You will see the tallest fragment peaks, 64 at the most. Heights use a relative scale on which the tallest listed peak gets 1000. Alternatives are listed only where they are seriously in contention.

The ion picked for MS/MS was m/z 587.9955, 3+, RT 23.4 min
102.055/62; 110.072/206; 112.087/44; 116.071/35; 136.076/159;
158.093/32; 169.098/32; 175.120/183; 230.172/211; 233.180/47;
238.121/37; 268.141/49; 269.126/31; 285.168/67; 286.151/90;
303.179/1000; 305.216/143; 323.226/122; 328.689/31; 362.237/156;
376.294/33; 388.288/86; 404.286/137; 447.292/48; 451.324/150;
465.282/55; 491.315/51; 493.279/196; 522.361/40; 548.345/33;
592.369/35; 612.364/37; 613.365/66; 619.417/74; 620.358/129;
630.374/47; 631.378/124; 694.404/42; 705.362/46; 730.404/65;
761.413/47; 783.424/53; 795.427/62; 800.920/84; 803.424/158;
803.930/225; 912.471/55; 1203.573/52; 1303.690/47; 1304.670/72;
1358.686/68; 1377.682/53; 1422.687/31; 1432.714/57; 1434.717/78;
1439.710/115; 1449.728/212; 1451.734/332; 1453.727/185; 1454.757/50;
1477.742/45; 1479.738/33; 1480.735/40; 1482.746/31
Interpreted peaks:
y1 +R 175.120
y2 +Q 303.179
y8 1358.686
b1 +[TMTpro]-V 404.286
b2 +S 491.315
b3 +E 620.358
b4 +Y 783.424
b5 +E 912.471
b7++ +K[TMTpro]D 730.404
y1-NH3 158.093
y2-H2O 285.168
y2-NH3 286.151
a1 376.294
a3 592.369
immonium E 102.055
immonium R-NH3 112.087
immonium Y 136.076
intact tag 305.216
Matches: {"[TMTpro]-VSEYEK[TMTpro]DQR": "99%"}
Modified residues: a TMTpro tag on the N-terminus and a TMTpro tag on K6
Precursor error: +5.3 ppm
Cleavages seen: 7 of 8
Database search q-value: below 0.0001
Protein's organism: Mus musculus

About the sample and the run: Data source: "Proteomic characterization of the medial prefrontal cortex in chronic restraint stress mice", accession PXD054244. The sample material stems from Mus musculus. The digestion used trypsin. The instrument in this experiment was Orbitrap Fusion Lumos.